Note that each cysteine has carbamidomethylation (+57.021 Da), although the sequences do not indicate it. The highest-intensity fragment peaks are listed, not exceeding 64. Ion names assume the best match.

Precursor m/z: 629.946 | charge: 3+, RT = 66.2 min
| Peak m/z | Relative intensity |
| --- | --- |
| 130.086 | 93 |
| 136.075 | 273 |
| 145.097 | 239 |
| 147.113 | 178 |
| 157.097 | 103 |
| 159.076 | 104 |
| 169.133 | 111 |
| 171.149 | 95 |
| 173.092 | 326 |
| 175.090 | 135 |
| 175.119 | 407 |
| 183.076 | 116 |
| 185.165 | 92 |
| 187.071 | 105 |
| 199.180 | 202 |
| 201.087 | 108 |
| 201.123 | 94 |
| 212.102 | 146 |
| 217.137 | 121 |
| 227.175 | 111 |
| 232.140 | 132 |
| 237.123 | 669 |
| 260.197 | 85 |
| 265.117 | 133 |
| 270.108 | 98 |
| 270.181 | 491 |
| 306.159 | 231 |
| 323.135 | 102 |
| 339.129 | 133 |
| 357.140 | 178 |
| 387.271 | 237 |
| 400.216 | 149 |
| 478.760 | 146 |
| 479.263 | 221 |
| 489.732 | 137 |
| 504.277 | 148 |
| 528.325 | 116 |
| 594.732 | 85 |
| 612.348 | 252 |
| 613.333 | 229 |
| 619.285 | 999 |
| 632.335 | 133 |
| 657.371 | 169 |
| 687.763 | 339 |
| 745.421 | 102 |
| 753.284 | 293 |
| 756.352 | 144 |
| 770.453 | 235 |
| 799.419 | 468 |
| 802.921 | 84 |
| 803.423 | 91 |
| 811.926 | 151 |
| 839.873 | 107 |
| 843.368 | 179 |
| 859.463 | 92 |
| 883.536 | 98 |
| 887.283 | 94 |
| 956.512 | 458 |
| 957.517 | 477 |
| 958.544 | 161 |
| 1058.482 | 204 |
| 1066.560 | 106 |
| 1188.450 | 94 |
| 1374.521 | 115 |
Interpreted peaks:
175.12  y1 +R
306.16  y2 +M
619.29  y5 +PSE
756.35  y6 +H
843.37  y7 +S
1188.45  y10 +DDD
594.73  y10²⁺
1374.52  y12 +GE
687.76  y12²⁺
753.28  y13²⁺ +M
157.10  b2 +GV
270.18  b3 +I
Candidates, best first: {"GVIIMGEDDDSHPSEMR": 0.99}
Modifications: none; Theoretical neutral mass: 1886.8139 Da; Intensity explained: 28%; Bond coverage: 10 of 16; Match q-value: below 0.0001; Source protein: PITH domain-containing protein 1 (Pithd1, Q8BWR2); Protein positions: 90-106; Measured neutral mass: 1886.816 Da

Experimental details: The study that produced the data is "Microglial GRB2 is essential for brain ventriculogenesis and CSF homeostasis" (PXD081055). Source organism: Mus musculus. Sample conditions: material: whole brain; genotype: microglia-specific Grb2 knockout (Cx3cr1-Cre Grb2 fl/fl); health: hydrocephalus. The digestion used trypsin. The mass spectrometer used was Q Exactive Plus, with HCD as the fragmentation method.